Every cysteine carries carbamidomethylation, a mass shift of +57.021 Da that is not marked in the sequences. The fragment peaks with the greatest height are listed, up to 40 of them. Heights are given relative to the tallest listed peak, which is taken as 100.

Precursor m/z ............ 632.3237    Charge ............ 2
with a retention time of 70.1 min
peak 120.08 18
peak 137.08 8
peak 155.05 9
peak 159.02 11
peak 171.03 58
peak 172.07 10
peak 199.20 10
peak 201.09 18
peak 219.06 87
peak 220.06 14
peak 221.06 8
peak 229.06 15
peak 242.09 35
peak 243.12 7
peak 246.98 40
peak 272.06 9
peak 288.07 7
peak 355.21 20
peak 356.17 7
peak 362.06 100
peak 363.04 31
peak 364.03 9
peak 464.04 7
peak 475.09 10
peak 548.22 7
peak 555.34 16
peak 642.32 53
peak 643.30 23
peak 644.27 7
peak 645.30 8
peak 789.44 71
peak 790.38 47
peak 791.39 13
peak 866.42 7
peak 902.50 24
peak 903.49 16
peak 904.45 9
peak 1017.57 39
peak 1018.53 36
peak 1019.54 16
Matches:
1) DMDLFSSIISK(+8.01), probability 99%
Precursor mass error: +1.6 ppm; Explained intensity: 70%
Matched peaks: 155.05 = y1, 242.09 = y2, 355.21 = y3, 555.34 = y5, 642.32 = y6, 789.44 = y7, 902.50 = y8, 1017.57 = y9, 246.98 = b2, 362.06 = b3, 475.09 = b4, 137.08 = y1-H2O, 229.06 = b2-H2O, 219.06 = a2, 120.08 = immonium F, 363.04 = b3 iso1, 643.30 = y6 iso1, 790.38 = y7 iso1, 903.49 = y8 iso1

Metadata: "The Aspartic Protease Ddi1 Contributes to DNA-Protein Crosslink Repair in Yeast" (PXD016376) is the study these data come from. Species of origin: Saccharomyces cerevisiae. The sample: material: chromatin fraction. The digest was prepared with trypsin. Data were collected with HCD fragmentation on Orbitrap Fusion. The fragment scans are low resolution (about ±0.5 m/z).